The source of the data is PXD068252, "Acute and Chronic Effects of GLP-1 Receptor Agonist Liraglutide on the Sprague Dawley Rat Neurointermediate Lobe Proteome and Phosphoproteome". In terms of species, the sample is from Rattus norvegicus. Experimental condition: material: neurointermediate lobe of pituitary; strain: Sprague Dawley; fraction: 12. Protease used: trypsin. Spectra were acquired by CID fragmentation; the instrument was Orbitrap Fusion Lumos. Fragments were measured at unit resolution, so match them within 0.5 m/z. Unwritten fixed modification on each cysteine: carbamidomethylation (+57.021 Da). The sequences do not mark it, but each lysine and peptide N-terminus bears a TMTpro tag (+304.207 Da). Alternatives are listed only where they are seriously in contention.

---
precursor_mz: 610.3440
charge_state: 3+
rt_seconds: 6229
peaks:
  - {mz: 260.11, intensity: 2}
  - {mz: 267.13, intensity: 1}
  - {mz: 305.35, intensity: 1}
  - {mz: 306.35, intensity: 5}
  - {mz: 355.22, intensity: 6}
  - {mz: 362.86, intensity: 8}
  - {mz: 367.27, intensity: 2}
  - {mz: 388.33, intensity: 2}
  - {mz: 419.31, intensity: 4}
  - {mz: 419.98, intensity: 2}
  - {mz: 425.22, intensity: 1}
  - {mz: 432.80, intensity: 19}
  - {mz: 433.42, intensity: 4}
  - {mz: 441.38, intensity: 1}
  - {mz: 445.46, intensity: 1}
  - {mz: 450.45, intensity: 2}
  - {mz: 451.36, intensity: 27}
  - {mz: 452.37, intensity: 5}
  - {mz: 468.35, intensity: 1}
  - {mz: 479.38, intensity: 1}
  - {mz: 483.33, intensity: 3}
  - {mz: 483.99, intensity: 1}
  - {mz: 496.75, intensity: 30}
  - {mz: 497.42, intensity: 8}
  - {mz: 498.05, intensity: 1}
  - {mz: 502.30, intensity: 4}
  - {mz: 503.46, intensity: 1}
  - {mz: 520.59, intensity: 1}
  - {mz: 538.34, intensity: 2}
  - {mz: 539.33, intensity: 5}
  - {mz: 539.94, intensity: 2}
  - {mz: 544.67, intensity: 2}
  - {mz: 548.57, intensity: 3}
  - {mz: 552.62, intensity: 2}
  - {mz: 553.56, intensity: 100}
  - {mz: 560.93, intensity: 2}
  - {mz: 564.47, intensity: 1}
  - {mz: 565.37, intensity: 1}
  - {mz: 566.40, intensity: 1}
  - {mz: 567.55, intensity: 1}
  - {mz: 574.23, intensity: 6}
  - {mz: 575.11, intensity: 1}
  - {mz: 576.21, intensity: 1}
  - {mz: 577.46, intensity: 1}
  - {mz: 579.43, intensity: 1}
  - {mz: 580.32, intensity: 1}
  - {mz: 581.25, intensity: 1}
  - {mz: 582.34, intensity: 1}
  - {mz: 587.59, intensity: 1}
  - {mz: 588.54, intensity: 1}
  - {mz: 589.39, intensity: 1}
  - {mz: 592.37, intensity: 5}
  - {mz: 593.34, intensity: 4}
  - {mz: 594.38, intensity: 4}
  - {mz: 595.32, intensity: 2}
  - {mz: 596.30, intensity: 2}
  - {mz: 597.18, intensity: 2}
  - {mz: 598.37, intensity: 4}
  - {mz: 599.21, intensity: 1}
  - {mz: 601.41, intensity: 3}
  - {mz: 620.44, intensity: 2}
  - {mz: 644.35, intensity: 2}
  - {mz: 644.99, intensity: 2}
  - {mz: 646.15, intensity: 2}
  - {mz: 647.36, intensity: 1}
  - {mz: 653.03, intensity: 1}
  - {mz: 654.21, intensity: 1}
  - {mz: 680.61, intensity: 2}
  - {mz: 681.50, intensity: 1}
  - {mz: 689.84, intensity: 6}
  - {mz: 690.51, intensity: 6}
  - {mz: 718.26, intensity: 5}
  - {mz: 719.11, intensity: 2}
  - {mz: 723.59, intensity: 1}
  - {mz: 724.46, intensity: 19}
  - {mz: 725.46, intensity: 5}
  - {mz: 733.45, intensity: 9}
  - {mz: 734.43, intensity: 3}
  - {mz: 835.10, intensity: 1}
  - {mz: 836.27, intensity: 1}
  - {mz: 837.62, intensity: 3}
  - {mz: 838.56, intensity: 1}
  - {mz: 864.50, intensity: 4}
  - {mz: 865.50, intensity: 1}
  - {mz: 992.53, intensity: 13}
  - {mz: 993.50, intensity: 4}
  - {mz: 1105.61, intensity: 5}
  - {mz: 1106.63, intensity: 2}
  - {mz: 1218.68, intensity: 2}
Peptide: GEELMQILCK
ID confidence: high, 99%
Modified residues: only the fixed ones | Elemental formula: C67[13C]14H139N15[15N]4O23S2 | Monoisotopic mass: 1828.0084 Da | Precursor mass error: +1.0 ppm | Bonds covered: 6 of 9 | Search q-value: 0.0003 | Protein match: CD34 antigen (Predicted) (Cd34, A0A0G2K983) | Location: 208-217 | Species: Rattus norvegicus | Measured neutral mass: 1828.010 Da | Order not shown by the fragments: G1-L4
Peak identities: y1 = 451.36, y2++ = 306.35, y3 = 724.46, y3++ = 362.86, y4 = 837.62, y4++ = 419.31, y5++ = 483.33, b4 = 733.45, b5 = 864.50, b5++ = 432.80, b6 = 992.53, b6++ = 496.75, b7 = 1105.61, b7++ = 553.56, b9++ = 689.84, a3 = 592.37, y1 M+1 = 452.37, y4 M+1 = 838.56, b5 M+1 = 865.50, b6 M+1 = 993.50, b7 M+1 = 1106.63